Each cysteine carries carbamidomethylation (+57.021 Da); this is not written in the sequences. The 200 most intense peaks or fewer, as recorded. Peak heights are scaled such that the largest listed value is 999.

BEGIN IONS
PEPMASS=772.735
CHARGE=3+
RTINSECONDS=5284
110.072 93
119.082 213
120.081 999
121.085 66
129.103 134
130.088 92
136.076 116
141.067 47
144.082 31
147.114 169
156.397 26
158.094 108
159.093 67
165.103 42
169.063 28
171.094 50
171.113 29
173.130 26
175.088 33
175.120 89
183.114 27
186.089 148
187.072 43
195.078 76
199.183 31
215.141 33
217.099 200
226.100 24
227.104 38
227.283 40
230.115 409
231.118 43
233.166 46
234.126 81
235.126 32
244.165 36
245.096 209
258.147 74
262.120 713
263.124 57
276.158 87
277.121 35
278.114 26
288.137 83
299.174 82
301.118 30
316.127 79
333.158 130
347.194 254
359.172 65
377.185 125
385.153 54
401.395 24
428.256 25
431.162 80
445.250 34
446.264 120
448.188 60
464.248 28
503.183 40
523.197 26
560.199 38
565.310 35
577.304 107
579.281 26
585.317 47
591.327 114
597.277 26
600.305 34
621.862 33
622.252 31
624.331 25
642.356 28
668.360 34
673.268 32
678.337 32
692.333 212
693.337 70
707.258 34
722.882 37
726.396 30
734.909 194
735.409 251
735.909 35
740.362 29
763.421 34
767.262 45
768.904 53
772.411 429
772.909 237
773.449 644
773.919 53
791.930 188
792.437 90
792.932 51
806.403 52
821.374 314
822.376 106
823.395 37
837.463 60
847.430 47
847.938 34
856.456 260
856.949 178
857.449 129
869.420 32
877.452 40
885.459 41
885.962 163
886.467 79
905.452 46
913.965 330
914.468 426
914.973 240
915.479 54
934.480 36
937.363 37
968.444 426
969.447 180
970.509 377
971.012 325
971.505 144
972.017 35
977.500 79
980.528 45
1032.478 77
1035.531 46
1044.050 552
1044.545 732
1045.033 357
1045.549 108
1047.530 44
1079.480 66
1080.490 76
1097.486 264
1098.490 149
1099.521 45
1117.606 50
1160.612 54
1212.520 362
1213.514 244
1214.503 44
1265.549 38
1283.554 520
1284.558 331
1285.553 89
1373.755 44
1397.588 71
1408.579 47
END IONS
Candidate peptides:
  TQFIDENPELFQLRPAQNR, firm
Mods: none
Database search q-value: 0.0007
Protein match: Pyruvate carboxylase, mitochondrial (PC, P11498)
Taxon: Homo sapiens
Order taken from the database: T1-Q2, P8-E9, L10-R14, P15-N18
Explained peaks: y1 175.120; y5 585.317; y10^2 621.862; y12^2 734.909; y13^2 791.930; y14^2 856.456; y15^2 913.965; y16^2 970.509; y17^2 1044.050; b2 230.115; b3 377.185; y1-17 158.094; y12-17^2 726.396; y15-17^2 905.452; y17-17^2 1035.531; b3-18 359.172; imm. F 120.081; imm. F isotope 121.085; b2 isotope 231.118; y12^2 isotope 735.409; y12^2 2nd isotope 735.909; y13^2 isotope 792.437; y13^2 2nd isotope 792.932; y15^2 isotope 914.468; y15^2 2nd isotope 914.973; y15^2 3rd isotope 915.479; y16^2 isotope 971.012; y16^2 2nd isotope 971.505; y17^2 isotope 1044.545

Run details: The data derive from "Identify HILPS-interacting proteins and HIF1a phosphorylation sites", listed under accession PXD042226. Derived from Homo sapiens. Recorded for this sample: material: RNA pull-down eluate; treatment: bait: biotinylated sense HILPS RNA. The proteins had been digested by trypsin. Fragment spectra were generated by HCD and measured on Q Exactive.